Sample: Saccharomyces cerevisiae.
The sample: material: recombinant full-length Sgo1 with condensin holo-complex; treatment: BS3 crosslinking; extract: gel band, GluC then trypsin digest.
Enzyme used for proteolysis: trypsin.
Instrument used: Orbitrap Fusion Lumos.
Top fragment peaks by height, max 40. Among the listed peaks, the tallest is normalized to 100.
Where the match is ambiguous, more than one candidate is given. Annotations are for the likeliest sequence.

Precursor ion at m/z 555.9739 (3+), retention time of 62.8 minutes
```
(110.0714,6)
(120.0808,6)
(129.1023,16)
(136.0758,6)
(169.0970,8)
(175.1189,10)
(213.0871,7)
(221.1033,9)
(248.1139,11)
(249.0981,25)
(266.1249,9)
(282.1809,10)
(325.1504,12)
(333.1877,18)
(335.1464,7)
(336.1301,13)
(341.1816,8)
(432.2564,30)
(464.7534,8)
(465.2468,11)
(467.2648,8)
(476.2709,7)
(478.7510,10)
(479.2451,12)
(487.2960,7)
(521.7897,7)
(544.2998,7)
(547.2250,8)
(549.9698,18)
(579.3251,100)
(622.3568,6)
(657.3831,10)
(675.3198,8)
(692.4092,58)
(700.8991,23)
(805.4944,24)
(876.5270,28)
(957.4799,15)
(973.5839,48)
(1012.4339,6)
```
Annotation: [(175.1189, "y1 +R"), (333.1877, "y3 +AS"), (432.2564, "y4 +V"), (579.3251, "y5 +F"), (692.4092, "y6 +I"), (805.4944, "y7 +L"), (876.5270, "y8 +A"), (973.5839, "y9 +P"), (487.2960, "y9 2+"), (657.3831, "y12 2+ +PDK"), (700.8991, "y13 2+ +S"), (266.1249, "b2 +QH"), (544.2998, "b10 2+"), (248.1139, "b2-H2O"), (249.0981, "b2-NH3"), (335.1464, "b3-H2O"), (336.1301, "b3-NH3"), (547.2250, "b5-H2O"), (675.3198, "b6-H2O"), (957.4799, "b9-NH3"), (478.7510, "b9-H2O 2+"), (479.2451, "b9-NH3 2+"), (549.9698, "parent-H2O 3+"), (169.0970, "internal-PA"), (213.0871, "internal-PD"), (282.1809, "internal-PAL"), (341.1816, "internal-PDK"), (622.3568, "internal-PDKPAL"), (110.0714, "Imm-H"), (120.0808, "Imm-F")]
Top candidate: QHSPDKPALIFVASR, 99%
Mods: none
Chemical formula: C75H120N22O21
Intensity explained: 86%
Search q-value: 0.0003
Protein's organism: Saccharomyces cerevisiae
Measured neutral mass: 1664.900 Da
Residues the ladder does not order: Q1-H2, P4-K6, A13-S14